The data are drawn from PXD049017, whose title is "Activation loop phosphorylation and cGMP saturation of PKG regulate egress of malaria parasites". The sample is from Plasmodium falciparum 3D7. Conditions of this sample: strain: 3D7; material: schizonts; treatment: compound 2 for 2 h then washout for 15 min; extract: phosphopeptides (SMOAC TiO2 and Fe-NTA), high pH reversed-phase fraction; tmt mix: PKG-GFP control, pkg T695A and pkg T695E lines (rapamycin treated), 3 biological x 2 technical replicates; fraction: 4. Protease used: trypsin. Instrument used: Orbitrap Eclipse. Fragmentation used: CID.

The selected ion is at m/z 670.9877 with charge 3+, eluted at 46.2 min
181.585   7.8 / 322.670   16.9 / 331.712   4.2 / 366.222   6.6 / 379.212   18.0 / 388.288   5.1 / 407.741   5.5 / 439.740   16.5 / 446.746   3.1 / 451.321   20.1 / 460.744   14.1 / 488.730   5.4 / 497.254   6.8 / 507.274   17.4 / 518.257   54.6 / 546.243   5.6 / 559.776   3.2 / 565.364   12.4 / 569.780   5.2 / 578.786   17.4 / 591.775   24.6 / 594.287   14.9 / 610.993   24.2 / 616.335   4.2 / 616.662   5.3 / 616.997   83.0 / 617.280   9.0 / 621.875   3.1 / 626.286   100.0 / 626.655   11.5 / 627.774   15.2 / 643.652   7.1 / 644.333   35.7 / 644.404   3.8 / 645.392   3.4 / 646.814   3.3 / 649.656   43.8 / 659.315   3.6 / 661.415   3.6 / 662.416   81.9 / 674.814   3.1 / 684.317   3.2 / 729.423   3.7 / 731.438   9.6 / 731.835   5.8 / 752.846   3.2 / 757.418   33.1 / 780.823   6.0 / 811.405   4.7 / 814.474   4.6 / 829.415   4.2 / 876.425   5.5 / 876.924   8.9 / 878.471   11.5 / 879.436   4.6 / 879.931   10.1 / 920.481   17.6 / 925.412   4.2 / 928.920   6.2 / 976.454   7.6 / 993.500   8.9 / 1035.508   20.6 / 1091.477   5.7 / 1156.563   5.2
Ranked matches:
1) [TMTpro]-SDHIYDM[Oxidation]S[Phospho]PNK[TMTpro] (confidence 0.99)
Molecular formula: C71[13C]14H134N17[15N]4O30PS | Calculated monoisotopic mass: 2009.9415 Da | Precursor mass error: -0.1 ppm | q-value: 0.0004 | Species: Plasmodium falciparum | Stretches of unproven order: S1-D2
Matched peaks: b3^2 322.67, y3^2 331.71, y4-98^2 366.22, b4^2 379.21, y5-98^2 439.74, y1 451.32, b5^2 460.74, y5^2 488.73, y6-98^2 497.25, b2 507.27, b6^2 518.26, y6^2 546.24, y2 565.36, y7-98^2 578.79, b7^2 591.78, a3 616.34, b8-98^2 626.29, y7^2 627.77, b3 644.33, y3-18 644.40, y3-17 645.39, precursor-64^3 649.66, y3 662.42, b9-98^2 674.81, y8^2 684.32, a4 729.42, y4-98 731.44, b10-98^2 731.84, y9^2 752.85, b4 757.42, b10^2 780.82, y4-18 811.41, y4 829.42, y5-98 878.47, b5 920.48, y5 976.45, y6-98 993.50, b6 1035.51, y6 1091.48, y7-98 1156.56